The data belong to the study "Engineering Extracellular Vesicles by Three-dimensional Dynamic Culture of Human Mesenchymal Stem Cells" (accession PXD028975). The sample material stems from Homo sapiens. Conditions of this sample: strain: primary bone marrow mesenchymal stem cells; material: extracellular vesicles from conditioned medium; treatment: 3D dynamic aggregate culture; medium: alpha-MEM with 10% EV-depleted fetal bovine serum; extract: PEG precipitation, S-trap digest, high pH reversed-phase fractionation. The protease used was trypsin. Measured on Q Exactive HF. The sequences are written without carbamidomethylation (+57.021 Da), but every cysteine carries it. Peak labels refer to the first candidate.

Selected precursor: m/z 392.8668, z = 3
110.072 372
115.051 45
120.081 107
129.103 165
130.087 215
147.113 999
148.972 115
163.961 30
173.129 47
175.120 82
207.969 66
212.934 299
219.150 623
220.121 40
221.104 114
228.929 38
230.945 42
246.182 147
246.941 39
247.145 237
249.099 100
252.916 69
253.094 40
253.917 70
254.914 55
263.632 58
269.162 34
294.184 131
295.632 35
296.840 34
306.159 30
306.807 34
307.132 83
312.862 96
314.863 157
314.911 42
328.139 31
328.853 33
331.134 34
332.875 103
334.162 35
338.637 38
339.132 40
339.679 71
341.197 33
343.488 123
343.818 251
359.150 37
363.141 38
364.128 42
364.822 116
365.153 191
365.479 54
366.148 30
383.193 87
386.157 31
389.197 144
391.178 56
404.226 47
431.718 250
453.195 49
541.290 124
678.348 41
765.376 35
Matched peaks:
| m/z | ion |
|---|---|
| 175.120 | y(1) +R |
| 404.226 | y(3) +QT |
| 541.290 | y(4) +H |
| 678.348 | y(5) +H |
| 339.679 | y(5)²⁺ |
| 765.376 | y(6) +S |
| 383.193 | y(6)²⁺ |
| 431.718 | y(7)²⁺ +P |
| 115.051 | b(2) +GG |
| 110.072 | H immonium |
First choice: GGSLPSHHQTR
Confidence in the match: confident
Next best: none found
Elemental formula: C48H77N19O16 | Calculated monoisotopic mass: 1175.5796 Da | Mass error: -0.8 ppm | Share of listed intensity explained: 16% | Protein: Basement membrane-specific heparan sulfate proteoglycan core protein (HSPG2, P98160) | Protein positions: 2764-2774 | Taxon: Homo sapiens | Precursor neutral mass: 1175.579 Da